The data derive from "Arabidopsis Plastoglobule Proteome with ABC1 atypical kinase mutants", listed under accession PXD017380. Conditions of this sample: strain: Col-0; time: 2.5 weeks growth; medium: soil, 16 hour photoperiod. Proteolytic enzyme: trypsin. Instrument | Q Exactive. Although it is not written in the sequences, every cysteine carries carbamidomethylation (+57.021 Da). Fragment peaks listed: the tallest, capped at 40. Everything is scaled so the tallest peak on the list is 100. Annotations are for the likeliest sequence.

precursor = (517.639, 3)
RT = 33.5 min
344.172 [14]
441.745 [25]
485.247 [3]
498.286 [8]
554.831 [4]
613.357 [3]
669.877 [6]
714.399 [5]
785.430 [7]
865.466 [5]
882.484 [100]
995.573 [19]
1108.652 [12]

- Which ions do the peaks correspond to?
  485.247 → y3+
613.357 → y4+
714.399 → y5+
785.430 → y6+
882.484 → y7+
441.745 → y7++
995.573 → y8+
498.286 → y8++
1108.652 → y9+
554.831 → y9++
669.877 → y11++
865.466 → y7-NH3+

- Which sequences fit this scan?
  #1 IVTEILPATKFYR	99%

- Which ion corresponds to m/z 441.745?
  m/z: 441.745 | Ion: y7++ | Description: the last 7 residues (PATKFYR), charge 2+

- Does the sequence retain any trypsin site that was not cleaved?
  No cut occurred after K10, so the count is 1.

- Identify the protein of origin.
  Peptide methionine sulfoxide reductase A4, chloroplastic (MSR4, P54150), residues 213 to 225; it is shared, with other genes numbering 2.